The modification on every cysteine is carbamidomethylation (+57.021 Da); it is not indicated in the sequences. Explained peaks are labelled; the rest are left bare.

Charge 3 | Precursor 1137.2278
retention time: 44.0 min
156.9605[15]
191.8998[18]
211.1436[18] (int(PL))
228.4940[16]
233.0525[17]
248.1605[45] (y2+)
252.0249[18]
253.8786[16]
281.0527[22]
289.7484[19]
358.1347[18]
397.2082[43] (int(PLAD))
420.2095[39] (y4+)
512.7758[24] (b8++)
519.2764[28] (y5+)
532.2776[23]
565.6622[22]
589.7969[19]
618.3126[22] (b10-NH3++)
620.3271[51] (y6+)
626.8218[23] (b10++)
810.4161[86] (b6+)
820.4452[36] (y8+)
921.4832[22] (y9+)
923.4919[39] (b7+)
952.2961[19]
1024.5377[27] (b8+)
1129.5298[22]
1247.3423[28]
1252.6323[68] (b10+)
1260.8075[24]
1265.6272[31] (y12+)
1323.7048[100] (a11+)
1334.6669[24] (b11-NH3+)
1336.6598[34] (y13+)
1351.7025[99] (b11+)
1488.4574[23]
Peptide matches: {"RVYLYDLTNNVPLADYYADQTTSLTVGDTK": "highly likely, 90%"}
Chemical formula: C152H233N37O52
Calculated mass: 3408.6725 Da
Error: -3.2 ppm
Backbone bonds with an ion: 13 of 29
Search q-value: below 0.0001
Taxon: Flavobacterium johnsoniae
Observed mass: 3408.662 Da

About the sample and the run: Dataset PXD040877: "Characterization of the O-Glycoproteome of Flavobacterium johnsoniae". The sample analysed here came from Flavobacterium johnsoniae UW101. Proteins were subjected to digestion with trypsin. Instrument: Orbitrap Fusion Lumos.